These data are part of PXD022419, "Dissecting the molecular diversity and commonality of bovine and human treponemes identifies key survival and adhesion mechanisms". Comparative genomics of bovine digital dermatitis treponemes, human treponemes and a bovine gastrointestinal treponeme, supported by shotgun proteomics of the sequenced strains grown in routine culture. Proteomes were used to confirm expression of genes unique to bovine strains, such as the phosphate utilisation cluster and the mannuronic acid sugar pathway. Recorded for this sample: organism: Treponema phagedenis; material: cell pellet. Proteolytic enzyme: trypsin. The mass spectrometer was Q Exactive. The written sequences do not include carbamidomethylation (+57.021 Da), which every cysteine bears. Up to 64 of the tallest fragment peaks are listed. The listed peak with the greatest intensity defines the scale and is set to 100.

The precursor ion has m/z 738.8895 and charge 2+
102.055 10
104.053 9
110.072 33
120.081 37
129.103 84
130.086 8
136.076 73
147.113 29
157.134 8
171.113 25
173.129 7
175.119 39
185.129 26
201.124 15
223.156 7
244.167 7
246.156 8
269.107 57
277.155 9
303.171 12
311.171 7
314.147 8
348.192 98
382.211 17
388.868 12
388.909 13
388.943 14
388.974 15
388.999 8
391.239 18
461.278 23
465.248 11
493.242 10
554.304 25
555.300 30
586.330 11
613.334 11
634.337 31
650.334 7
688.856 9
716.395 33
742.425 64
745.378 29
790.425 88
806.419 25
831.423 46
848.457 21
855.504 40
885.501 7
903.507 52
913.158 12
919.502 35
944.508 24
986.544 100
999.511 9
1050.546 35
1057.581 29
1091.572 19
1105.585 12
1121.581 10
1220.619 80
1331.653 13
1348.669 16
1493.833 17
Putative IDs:
  LGANAM(+15.99)LGVSMAVAR (prob. 0.98)
Modifications: oxidation on M6; Molecular formula: C61H109N19O19S2; Calculated mass: 1475.7589 Da; Cleavages seen: 8 of 14; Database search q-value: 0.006; Neutral mass: 1475.764 Da
Matched peaks:
mz,ion
104.053,imm(M)
171.113,b(2)
175.119,y(1)
246.156,y(2)
634.337,y(6)
790.425,y(8)
885.501,y(9)-H2O
903.507,y(9)
986.544,y(10)-CH4SO
1050.546,y(10)
1057.581,y(11)-CH4SO
1121.581,y(11)
Another precursor seems to contribute: KQEFIDVLEAER (2+, m/z 738.89): y(6) 716.395, y(7) 831.423, y(8) 944.508, y(9) 1091.572, y(10) 1220.619, y(11) 1348.669